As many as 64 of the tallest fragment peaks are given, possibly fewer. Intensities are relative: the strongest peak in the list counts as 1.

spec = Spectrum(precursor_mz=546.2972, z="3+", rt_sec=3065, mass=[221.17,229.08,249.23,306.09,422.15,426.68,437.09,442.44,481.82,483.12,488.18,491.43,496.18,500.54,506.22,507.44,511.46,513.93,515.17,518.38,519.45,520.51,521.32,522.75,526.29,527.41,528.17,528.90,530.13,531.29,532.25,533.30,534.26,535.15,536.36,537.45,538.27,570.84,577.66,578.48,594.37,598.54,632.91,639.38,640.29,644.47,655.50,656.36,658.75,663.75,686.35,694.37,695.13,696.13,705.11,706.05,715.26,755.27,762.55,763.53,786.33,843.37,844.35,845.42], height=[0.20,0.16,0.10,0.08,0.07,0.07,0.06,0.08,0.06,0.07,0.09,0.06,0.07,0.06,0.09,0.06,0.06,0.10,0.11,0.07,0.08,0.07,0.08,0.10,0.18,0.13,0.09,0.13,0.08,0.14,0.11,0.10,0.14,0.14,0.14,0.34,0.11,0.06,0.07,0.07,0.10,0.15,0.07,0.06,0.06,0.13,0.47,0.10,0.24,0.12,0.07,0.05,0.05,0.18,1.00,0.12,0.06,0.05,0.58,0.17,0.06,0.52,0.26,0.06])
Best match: IDVNTLEHAPASELK
Match confidence: confident, 99%
Other contenders: none close
Modifications: none | Calculated mass: 1635.8468 Da | Precursor error: +14.0 ppm | Residues whose order the peaks leave open: T5-L6, P10-K15
Marked peaks: 644.47 [y6], 715.26 [y7], 426.68 [y8(2+)], 491.43 [y9(2+)], 598.54 [y11(2+)], 655.50 [y12(2+)], 705.11 [y13(2+)], 762.55 [y14(2+)], 229.08 [b2], 526.29 [b5-17], 639.38 [b6-17]

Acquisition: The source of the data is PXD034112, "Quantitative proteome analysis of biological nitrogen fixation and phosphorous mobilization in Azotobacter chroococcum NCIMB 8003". The sample: organism: Azotobacter chroococcum; strain: NCIMB 8003; material: cells. The protease here was trypsin. MS/MS on Orbitrap Fusion, fragmentation by CID. Fragment m/z values are accurate only to about 0.5.